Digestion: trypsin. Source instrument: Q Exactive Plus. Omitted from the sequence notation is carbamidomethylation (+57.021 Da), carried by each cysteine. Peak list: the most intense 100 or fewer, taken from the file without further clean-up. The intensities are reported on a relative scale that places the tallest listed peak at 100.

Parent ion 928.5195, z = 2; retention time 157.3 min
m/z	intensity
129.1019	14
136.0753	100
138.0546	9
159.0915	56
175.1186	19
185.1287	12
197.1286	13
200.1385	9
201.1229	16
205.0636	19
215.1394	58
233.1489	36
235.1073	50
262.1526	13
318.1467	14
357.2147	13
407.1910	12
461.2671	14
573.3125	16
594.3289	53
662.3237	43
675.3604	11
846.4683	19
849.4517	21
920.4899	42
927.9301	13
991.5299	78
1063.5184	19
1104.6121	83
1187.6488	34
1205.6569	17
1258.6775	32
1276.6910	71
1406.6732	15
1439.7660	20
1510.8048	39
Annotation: 136.0753 (immonium Y), 185.1287 (internal AI), 215.1394 (y2-18), 233.1489 (y2), 235.1073 (internal AY), 357.2147 (internal AAIT), 407.1910 (internal TAYA), 594.3289 (b14-18^2), 849.4517 (b10), 920.4899 (b11), 991.5299 (b12), 1104.6121 (b13), 1187.6488 (b14-18), 1205.6569 (b14), 1258.6775 (b15-18), 1276.6910 (b15), 1439.7660 (b16), 1510.8048 (b17)
Top candidate: ASAGLLGAHAAAITAYALTL
Confidence in the match: 90%
Runners-up: none close
Calculated monoisotopic mass: 1855.0203 Da | Bonds covered: 9 of 19 | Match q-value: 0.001 | Observed mass: 1855.024 Da | Specificity: one end was not made by the enzyme | Order taken from the database: A1-A10, T19-L20